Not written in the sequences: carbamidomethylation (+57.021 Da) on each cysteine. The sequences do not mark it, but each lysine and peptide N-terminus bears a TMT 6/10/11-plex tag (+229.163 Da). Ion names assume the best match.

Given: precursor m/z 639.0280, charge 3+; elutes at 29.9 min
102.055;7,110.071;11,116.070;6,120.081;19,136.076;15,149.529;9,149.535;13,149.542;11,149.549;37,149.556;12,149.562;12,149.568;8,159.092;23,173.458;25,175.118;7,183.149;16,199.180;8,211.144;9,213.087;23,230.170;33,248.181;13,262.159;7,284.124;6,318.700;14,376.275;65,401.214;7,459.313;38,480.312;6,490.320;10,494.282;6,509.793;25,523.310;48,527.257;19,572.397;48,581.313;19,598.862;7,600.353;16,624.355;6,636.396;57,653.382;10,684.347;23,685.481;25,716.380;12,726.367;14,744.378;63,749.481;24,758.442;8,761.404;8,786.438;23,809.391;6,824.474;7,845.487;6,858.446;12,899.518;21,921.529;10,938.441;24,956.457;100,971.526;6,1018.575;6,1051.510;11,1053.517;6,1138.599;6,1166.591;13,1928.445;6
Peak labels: imm(Y) = 136.076, int. PI-CO = 183.149, int. PI = 211.144, int. PD = 213.087, tag ion = 230.170, y2(2+) = 262.159, y3(2+) = 318.700, y1 = 376.275, y2-CH4SO = 459.313, y6(2+) = 480.312, b2 = 494.282, y2 = 523.310, y3-CH4SO = 572.397, b3 = 581.313, y3 = 636.396, y4-CH4SO = 685.481, a4 = 716.380, b4-H2O = 726.367, b4 = 744.378, y4 = 749.481, b6-H2O = 938.441, b6 = 956.457, b7 = 1053.517, a8 = 1138.599, b8 = 1166.591
Candidates, best first:
1) YTSYPDPILLM(ox)K (99%)
PTMs: oxidation on M11
Chemical formula: C84[13C]8H145N15[15N]2O24S
Share of listed intensity explained: 59%
Backbone bonds with an ion: 9 of 11
Protein: Tumor necrosis factor ligand superfamily member 10 (TNFSF10, P50591)
Position in protein: 213-224
Organism: Homo sapiens

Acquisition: Material from Homo sapiens was analysed. Recorded for this sample: material: sperm from semen; clinical group: normal. Cleavage enzyme: trypsin. Fragmentation by HCD; spectra measured on Orbitrap Fusion.